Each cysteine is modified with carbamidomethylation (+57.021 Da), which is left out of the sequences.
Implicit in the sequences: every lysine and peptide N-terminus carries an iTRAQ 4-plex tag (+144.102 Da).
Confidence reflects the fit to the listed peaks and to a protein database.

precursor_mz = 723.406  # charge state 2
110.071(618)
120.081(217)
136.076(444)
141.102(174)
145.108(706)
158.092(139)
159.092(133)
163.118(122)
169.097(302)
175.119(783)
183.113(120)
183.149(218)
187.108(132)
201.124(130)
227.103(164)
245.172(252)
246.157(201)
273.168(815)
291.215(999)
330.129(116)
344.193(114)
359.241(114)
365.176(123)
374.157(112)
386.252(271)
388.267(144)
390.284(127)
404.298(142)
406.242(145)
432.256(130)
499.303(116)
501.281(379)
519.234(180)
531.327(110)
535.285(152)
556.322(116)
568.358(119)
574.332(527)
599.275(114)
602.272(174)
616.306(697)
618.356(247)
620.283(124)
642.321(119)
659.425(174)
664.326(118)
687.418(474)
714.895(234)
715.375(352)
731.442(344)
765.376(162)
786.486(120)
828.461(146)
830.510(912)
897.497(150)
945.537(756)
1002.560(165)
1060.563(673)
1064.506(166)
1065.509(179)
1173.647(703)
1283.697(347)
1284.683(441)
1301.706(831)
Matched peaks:
cleaved tag: 145.108
y1-17: 158.092
internal SV-18: 169.097
y1: 175.119
internal LS-18: 183.113
internal SV: 187.108
internal LS: 201.124
a1: 245.172
b1: 273.168
internal DDV: 330.129
y3-17: 344.193
b2: 386.252
y4: 432.256
b3: 501.281
y5: 531.327
b4-17: 599.275
b4: 616.306
y6: 618.356
p-17(2+): 714.895
b5: 715.375
y7: 731.442
b6: 828.461
y8: 830.510
y9: 945.537
y10: 1060.563
y11: 1173.647
Rank 1: QIDDVLSVASVR [0.99]
Theoretical neutral mass: 1444.8007 Da; Matched intensity: 51%; Cleavages seen: 9 of 11; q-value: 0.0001; Source protein: Aldo-keto reductase family 1 member A1 (Akr1a1, Q9JII6); Measured neutral mass: 1444.797 Da; Order not fixed by the main ion series: A9-V11

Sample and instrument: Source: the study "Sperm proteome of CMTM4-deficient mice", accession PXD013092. Source species: Mus musculus. Conditions of this sample: material: sperm; itraq mix: Cmtm4 knockout and wild type. The protease used was trypsin. Run on Q Exactive.